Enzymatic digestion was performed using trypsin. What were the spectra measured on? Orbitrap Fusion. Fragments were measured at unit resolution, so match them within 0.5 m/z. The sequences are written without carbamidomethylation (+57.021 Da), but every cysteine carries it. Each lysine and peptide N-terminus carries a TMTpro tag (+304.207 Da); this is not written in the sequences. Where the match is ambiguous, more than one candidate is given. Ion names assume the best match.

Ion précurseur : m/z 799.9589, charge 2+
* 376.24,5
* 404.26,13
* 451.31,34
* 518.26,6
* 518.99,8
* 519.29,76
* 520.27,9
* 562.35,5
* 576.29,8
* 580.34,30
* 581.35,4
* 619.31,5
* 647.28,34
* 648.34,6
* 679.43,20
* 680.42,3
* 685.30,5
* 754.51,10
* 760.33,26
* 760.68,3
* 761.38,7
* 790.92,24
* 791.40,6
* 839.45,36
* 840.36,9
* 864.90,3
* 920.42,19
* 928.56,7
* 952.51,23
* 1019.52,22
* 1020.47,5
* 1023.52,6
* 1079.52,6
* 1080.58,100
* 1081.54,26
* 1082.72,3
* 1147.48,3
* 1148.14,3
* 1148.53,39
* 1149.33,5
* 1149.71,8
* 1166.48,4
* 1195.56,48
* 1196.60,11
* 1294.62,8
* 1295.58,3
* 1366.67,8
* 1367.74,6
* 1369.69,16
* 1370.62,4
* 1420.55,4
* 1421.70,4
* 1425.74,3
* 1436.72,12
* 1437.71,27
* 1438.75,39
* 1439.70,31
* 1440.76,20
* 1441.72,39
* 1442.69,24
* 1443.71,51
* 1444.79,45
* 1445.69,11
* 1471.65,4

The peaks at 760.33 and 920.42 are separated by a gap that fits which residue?
Gap 160.09: cysteine (C) with carbamidomethylation, residue mass 160.03.

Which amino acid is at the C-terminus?
Lysine, written K.

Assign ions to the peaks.
451.31 is y1 +K | 580.34 is y2 +E | 679.43 is y3 +V | 839.45 is y4 +C | 952.51 is y5 +L | 1023.52 is y6 +A | 1080.58 is y7 +G | 1195.56 is y8 +D | 404.26 is b1 +V | 519.29 is b2 +D | 576.29 is b3 +G | 647.28 is b4 +A | 760.33 is b5 +L | 920.42 is b6 +C | 1019.52 is b7 +V | 1148.53 is b8 +E | 562.35 is y2-H2O | 376.24 is a1 | 619.31 is a4 | 790.92 is prec-H2O²⁺ | 520.27 is b2 13C | 581.35 is y2 13C | 648.34 is b4 13C | 680.42 is y3 13C | 840.36 is y4 13C | 1020.47 is b7 13C | 1081.54 is y7 13C | 1196.60 is y8 13C

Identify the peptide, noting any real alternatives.
VDGALCVEK
Match probability: 99%

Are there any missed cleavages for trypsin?
No.

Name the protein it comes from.
Hemopexin (EGK_06541, G7NE15), residues 403 to 411; it is shared, with other genes numbering 1.

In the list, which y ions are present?
y1, y2, y3, y4, y5, y6, y7 and y8.